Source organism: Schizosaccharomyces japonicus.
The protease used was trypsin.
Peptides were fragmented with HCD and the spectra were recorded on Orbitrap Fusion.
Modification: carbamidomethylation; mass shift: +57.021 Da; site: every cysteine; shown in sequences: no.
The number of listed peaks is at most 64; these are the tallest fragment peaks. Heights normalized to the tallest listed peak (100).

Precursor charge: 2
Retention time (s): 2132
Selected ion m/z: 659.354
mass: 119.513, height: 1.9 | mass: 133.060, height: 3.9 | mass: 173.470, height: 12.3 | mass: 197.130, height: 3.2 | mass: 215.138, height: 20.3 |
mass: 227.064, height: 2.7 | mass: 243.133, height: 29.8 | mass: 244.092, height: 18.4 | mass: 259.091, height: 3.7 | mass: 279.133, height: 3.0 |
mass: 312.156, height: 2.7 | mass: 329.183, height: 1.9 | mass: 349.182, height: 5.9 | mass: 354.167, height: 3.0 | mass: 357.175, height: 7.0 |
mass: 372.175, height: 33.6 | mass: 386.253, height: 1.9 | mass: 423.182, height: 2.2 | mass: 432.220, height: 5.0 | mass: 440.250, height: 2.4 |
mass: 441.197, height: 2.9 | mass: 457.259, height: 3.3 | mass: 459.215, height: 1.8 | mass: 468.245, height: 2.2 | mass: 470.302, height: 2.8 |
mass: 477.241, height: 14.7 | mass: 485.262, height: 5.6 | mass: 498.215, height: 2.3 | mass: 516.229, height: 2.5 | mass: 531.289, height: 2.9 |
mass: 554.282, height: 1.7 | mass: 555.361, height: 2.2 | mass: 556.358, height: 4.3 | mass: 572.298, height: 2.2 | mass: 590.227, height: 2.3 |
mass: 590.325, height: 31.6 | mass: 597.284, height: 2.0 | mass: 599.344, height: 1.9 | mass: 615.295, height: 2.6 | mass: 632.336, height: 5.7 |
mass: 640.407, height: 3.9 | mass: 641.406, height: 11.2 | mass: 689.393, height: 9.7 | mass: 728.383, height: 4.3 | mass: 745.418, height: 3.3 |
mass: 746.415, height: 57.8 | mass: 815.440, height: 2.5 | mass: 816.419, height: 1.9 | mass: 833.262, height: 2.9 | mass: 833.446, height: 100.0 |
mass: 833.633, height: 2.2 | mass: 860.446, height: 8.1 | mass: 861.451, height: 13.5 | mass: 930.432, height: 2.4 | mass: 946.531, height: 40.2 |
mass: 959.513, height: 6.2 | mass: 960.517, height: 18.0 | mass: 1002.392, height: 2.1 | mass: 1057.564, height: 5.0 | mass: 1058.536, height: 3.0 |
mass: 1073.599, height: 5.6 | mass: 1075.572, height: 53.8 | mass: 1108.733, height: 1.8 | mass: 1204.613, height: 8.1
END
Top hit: IEELSGVIQSSR
Assignment confidence: 99%
PTMs: none
Elemental formula: C55H96N16O21
Calculated mass: 1316.6936 Da
Intensity explained: 69%
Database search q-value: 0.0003
Protein: 60S ribosomal protein L36 (rpl36a, B6K1L0)
Observed mass: 1316.693 Da
Residues whose order the peaks leave open: S10-R12
Fragment assignments:
215.138,a2
243.133,b2
259.091,int. EE
329.183,int. IQS
349.182,y3
354.167,b3-H2O
372.175,b3
477.241,y4
485.262,b4
554.282,b5-H2O
572.298,b5
590.325,y5
689.393,y6
728.383,b7
746.415,y7
815.440,y8-H2O
816.419,y8-NH3
833.446,y8
946.531,y9
1057.564,y10-H2O
1075.572,y10
1204.613,y11